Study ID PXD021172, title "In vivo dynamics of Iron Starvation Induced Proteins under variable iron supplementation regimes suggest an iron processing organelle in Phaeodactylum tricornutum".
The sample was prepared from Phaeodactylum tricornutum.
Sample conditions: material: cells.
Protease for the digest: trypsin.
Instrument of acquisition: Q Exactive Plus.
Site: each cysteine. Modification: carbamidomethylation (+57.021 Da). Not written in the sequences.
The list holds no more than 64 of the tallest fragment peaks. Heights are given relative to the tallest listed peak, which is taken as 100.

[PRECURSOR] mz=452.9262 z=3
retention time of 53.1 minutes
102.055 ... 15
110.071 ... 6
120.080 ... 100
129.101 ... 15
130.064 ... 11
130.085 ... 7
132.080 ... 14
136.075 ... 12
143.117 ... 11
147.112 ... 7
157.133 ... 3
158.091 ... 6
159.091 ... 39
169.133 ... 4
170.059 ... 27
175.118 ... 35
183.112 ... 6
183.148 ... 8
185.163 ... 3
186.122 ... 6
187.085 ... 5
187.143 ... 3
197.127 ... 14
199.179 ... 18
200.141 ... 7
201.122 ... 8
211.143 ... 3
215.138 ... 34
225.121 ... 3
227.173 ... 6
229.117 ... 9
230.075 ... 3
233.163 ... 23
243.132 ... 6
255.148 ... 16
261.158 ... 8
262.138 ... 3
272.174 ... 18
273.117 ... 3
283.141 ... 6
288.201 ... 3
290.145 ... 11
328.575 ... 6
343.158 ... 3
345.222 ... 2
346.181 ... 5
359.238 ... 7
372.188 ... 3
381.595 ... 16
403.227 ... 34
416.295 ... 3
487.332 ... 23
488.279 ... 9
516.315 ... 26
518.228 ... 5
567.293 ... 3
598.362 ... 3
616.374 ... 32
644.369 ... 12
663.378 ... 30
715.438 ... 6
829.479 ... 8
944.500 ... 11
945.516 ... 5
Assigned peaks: imm E = 102.06, y(1)-H2O = 129.10, y(1)-NH3 = 130.09, y(1) = 147.11, imm W = 159.09, a(2) = 272.17, int. LDN = 343.16, y(3) = 416.30, y(4) = 487.33, y(5)-H2O = 598.36, y(5) = 616.37, y(6) = 715.44, y(7) = 829.48
Best candidate: WLLDNVEALRK [very strong, 99%]
Calculated mass: 1355.7561 Da
Intensity explained: 22%
Backbone bonds with an ion: 6 of 10
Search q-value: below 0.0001
Protein match: glycerol kinase (PTTT1_LOCUS44044, A0A8J9SF70)
Protein positions: 147-157
Order not shown by the fragments: W1-D4, L9-R10